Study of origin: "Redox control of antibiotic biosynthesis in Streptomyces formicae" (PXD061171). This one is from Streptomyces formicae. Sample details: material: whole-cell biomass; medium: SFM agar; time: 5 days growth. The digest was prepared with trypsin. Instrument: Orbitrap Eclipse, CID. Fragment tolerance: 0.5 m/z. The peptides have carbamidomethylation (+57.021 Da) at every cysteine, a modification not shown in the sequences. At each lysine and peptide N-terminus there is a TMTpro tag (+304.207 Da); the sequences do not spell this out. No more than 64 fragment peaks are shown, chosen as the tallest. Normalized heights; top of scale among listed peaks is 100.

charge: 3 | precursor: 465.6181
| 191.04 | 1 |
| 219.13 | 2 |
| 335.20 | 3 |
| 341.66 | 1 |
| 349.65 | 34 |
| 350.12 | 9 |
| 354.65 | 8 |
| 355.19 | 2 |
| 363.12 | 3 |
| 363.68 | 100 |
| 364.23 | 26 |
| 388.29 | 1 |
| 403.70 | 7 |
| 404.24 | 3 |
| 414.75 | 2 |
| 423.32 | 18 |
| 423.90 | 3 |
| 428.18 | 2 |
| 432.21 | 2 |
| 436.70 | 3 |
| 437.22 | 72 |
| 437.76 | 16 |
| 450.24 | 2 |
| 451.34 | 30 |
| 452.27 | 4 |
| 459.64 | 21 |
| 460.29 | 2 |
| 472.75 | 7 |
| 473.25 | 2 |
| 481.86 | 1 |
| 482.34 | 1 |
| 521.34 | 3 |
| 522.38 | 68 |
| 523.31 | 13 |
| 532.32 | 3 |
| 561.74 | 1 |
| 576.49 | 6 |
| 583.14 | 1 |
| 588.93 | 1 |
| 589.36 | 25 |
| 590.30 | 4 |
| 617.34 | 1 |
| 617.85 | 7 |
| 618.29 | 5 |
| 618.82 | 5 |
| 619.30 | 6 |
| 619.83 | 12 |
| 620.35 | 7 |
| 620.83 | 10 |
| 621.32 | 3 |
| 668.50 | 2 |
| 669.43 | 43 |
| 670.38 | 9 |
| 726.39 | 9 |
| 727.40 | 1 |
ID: VGAGHFAK (99%)
Modifications: only the fixed ones | Chemical formula: C52[13C]14H105N13[15N]4O15 | Theoretical neutral mass: 1393.8327 Da | Mass error: -0.2 ppm | Intensity explained: 67% | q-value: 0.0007 | Stretches of unproven order: G2-A3
Identified fragments: 335.20 is y_3^2; 363.68 is b_5^2; 403.70 is y_4^2; 404.24 is b_1; 437.22 is b_6^2; 451.34 is y_1; 452.27 is y_1 isotope; 459.64 is precursor-H2O^3; 472.75 is b_7^2; 522.38 is y_2; 523.31 is y_2 isotope; 532.32 is b_3; 589.36 is b_4; 590.30 is b_4 isotope; 669.43 is y_3; 670.38 is y_3 isotope; 726.39 is b_5; 727.40 is b_5 isotope